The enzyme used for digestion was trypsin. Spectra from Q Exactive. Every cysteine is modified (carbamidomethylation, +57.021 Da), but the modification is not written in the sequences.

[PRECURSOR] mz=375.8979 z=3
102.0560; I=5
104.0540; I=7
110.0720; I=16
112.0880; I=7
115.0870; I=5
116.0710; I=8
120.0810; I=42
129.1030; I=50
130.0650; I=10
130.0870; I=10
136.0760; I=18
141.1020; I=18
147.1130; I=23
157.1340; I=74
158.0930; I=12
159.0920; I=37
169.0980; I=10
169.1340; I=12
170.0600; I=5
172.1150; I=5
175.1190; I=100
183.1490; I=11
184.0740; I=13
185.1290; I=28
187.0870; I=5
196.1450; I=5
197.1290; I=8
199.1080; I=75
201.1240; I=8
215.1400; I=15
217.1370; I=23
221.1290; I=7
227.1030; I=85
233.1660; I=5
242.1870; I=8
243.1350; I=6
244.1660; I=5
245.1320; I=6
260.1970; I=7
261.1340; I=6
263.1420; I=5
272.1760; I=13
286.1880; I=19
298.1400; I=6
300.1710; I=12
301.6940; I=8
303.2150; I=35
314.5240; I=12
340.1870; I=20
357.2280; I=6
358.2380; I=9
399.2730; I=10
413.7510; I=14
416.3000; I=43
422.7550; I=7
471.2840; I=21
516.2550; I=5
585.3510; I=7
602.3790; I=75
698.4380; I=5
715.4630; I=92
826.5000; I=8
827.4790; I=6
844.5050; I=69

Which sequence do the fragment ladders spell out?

With m/z 375.8979 and charge 3+, the precursor has a neutral mass of 1124.672 Da.

From a start of water plus a proton (19.018), the y ions read from the C-terminal end:
y1 175.1190: +156.1012 = R
y2 303.2150: +128.0960 = K
y3 416.3000: +113.0850 = L/I
y4 602.3790: +186.0790 = W
y5 715.4630: +113.0840 = L/I
y6 844.5050: +129.0420 = E
Between the last y ion and the whole peptide (MH+): 281.17 = residues left unassigned

Reading, N- to C-terminus: <gap 281.17>ELWLKR (unresolved stretches are given as masses). Leu and Ile weigh the same, so both are written L.

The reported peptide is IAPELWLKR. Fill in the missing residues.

281.17: IAP, 281.174 by calculation
Total: 1124.671 Da calculated, 1124.672 Da from the precursor.

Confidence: 99%
Peaks accounted for:
- imm(E), 102.06
- imm(R-NH3), 112.09
- int AP-CO, 141.10
- a2, 157.13
- y1-NH3, 158.09
- imm(W), 159.09
- int AP, 169.10
- y1, 175.12
- b2, 185.13
- int PE-CO, 199.11
- int EL-CO, 215.14
- int PE, 227.10
- int LK, 242.19
- int EL, 243.14
- int LW-CO, 272.18
- y2-NH3, 286.19
- int APE, 298.14
- int LW, 300.17
- y4²⁺, 301.69
- y2, 303.22
- y7³⁺, 314.52
- int PEL, 340.19
- y5²⁺, 358.24
- y3-NH3, 399.27
- y6-H2O²⁺, 413.75
- y3, 416.30
- y6²⁺, 422.76
- y7²⁺, 471.28
- y4-NH3, 585.35
- y4, 602.38
- y5-NH3, 698.44
- y5, 715.46
- y6-H2O, 826.50
- y6-NH3, 827.48
- y6, 844.51